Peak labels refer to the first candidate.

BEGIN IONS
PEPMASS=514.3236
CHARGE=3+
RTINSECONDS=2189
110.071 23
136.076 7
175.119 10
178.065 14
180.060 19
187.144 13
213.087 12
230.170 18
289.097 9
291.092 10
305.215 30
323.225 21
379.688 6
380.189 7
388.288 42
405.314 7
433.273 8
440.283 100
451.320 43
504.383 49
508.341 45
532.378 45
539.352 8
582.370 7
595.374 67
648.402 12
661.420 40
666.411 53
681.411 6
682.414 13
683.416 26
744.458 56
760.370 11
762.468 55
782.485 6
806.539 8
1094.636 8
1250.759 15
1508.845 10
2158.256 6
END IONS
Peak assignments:
* 451.320 = y1 +K[+304.2071]
* 508.341 = y2 +G
* 595.374 = y3 +S
* 666.411 = y4 +A
* 532.378 = b2 +K[+304.2071]V
* 661.420 = b3 +E
* 762.468 = b4 +T
* 648.402 = y4-H2O
* 744.458 = b4-H2O
* 405.314 = a1
* 504.383 = a2
* 305.215 = whole tag
Interpretation: K[+304.2071]VETIASGK[+304.2071] - 95%
PTMs: a TMTpro tag on K1 and a TMTpro tag on K9 | Formula: C56[13C]14H123N13[15N]4O20 | Theoretical neutral mass: 1539.9481 Da | Error: +0.5 ppm | Backbone bonds with an ion: 7 of 8 | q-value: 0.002 | Observed mass: 1539.949 Da

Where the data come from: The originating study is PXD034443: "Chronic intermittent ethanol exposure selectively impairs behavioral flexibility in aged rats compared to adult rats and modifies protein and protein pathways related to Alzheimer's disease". Species: Rattus norvegicus. Experimental condition: material: hippocampus; time: young adult (8 weeks old at start); tmt mix: ethanol gavage and water gavage rats; fraction: 4. Digestion of the proteins employed trypsin. Source instrument: Q Exactive HF.